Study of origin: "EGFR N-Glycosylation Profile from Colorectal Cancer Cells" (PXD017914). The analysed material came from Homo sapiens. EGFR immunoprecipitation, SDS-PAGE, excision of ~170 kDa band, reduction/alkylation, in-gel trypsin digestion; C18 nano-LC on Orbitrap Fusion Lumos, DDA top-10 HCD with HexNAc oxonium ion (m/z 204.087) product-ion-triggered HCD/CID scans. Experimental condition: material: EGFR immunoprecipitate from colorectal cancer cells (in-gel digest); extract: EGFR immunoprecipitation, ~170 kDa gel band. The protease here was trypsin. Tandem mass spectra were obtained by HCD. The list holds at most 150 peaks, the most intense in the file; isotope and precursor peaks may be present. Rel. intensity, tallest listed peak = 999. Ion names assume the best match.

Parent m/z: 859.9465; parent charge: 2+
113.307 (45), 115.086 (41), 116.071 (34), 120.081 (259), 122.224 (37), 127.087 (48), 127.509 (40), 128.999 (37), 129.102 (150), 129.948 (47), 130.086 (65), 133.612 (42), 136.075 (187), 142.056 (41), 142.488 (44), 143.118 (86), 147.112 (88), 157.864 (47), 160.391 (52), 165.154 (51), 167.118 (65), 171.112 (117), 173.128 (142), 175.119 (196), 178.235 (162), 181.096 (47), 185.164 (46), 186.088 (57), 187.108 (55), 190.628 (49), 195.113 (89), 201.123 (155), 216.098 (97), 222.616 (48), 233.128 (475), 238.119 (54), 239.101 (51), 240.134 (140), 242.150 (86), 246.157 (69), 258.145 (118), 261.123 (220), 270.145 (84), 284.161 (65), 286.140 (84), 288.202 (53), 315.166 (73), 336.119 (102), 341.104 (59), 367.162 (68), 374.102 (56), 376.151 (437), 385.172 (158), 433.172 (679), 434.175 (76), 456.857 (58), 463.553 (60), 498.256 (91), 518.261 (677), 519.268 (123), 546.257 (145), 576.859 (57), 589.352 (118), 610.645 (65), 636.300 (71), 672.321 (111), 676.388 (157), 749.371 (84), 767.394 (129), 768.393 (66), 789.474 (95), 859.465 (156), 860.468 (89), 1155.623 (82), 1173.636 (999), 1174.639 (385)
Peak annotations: 147.112 y1 +K; 589.352 y5; 676.388 y6 +S; 789.474 y7 +I; 1173.636 y11; 261.123 b2 +PY; 376.151 b3 +D; 433.172 b4 +G; 546.257 b5 +I; 129.102 y1-H2O; 130.086 y1-NH3; 258.145 y2-H2O; 1155.623 y11-H2O; 233.128 a2; 518.261 a5; 143.118 internal-GI-CO; 171.112 internal-GI; 173.128 internal-IS-CO; 201.123 internal-IS; 286.140 internal-DGI; 336.119 internal-YDG; 385.172 internal-PASE; 498.256 internal-PASEI; 136.075 immonium Y; 434.175 b4 M+1; 519.268 a5 M+1; 1174.639 y11 M+1
Leading candidate: PYDGIPASEISSILEK
Reliability: very strong, 99%
Mods: none
Elemental formula: C77H123N17O27
Monoisotopic mass: 1717.8774 Da
Share of listed intensity explained: 63%
Bond coverage: 8 of 15
Organism: Homo sapiens
Order not fixed by the main ion series: P1-Y2, P6-E9, S12-E15